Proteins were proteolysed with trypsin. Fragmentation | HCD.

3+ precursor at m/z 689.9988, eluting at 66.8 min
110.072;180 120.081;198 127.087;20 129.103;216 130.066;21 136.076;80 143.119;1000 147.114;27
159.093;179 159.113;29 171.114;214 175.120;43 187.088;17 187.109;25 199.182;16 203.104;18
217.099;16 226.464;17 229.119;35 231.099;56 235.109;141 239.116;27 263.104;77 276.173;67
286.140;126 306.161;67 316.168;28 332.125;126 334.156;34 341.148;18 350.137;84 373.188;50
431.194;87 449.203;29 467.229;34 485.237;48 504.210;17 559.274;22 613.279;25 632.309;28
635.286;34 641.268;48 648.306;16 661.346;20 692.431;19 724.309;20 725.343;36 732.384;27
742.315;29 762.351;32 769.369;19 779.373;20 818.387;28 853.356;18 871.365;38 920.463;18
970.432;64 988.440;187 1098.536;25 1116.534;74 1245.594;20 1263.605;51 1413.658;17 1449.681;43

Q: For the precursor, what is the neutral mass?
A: Mass (neutral) 2066.975 Da, computed as (m/z − 1.00728) × 3.

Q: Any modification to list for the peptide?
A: Modifications to report: none.

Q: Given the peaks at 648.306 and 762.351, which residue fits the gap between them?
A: It works out to 114.045, which fits asparagine (N) (residue mass 114.043).

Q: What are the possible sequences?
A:
#1 GIDFSVWFKPENYHTEV (near certain)

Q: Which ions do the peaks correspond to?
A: 143.119 a2 | 171.114 b2 | 120.081 imm(F) | 988.440 y8 | 110.072 imm(H) | 159.093 imm(W) | 235.109 FS internal | 332.125 DFS-H2O internal | 286.140 b3 | 350.137 DFS internal | 136.076 imm(Y) | 263.104 DF internal | 1116.534 y9 | 306.161 WF-CO internal | 276.173 FK internal | 970.432 y8-H2O | 231.099 TE internal | 1263.605 y10 | 373.188 SVW internal | 485.237 y4 | 641.268 PENYH internal | 1449.681 y11 | 725.343 y11(2+) | 229.119 y2-H2O | 334.156 WF internal | 467.229 y4-H2O | 762.351 y6 | 449.203 DFSV internal | 742.315 PENYHT internal | 159.113 SV-CO internal | 818.387 y13(2+) | 632.309 y10(2+) | 239.116 HT internal | 1098.536 y9-H2O | 187.109 SV internal | 1245.594 y10-H2O | 341.148 PEN internal | 203.104 TE-CO internal | 504.210 PENY internal | 217.099 FS-H2O internal | 648.306 y5

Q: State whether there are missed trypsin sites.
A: Count: 0.

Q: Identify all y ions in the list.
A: y4, y5, y6, y8, y9, y10, y11 and y13.

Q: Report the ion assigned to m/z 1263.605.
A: m/z 1263.605 is identified as y10, representing the last 10 residues (FKPENYHTEV), charge 1+.